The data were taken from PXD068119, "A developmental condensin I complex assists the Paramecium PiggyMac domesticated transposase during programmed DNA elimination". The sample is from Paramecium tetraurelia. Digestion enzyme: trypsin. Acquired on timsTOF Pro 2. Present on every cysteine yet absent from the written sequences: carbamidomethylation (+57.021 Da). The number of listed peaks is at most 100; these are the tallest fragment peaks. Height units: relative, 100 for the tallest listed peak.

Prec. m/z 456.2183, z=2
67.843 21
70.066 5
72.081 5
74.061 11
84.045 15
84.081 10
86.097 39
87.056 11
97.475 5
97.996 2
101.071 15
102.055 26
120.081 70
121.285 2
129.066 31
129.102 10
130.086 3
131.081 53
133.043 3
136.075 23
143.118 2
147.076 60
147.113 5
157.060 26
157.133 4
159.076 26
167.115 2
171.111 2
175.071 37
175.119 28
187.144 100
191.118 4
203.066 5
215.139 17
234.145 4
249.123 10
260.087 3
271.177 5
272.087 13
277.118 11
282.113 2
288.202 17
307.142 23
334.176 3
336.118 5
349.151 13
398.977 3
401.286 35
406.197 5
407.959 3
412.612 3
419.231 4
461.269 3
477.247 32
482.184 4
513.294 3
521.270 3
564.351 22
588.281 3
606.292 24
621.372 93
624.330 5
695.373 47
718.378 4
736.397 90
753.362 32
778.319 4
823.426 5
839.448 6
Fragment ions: 147.113 -> y1 +K | 307.142 -> y2 +C | 477.247 -> y4 +GL | 606.292 -> y5 +E | 753.362 -> y6 +F | 159.076 -> b2 +SA | 129.102 -> y1-H2O | 130.086 -> y1-NH3 | 588.281 -> y5-H2O | 131.081 -> a2 | 84.045 -> immonium E-H2O | 84.081 -> immonium K-NH3 | 86.097 -> immonium L/I | 102.055 -> immonium E | 120.081 -> immonium F | 133.043 -> immonium C(cam)
Proposed sequence: SAFEGLCK
Match confidence: 0.95
Other possibilities: none
Modifications: only the fixed ones | Elemental formula: C39H62N10O13S | Calculated mass: 910.4219 Da | Precursor error: +0.2 ppm | Explained intensity: 31% | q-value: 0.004 | Observed mass: 910.422 Da
Further peaks fit a co-eluting peptide: SSDGYILR, charge 2, m/z 455.74; its peaks: 175.071 -> b2 | 175.119 -> y1 | 288.202 -> y2 | 401.286 -> y3 | 564.351 -> y4 | 621.372 -> y5 | 736.397 -> y6 | 823.426 -> y7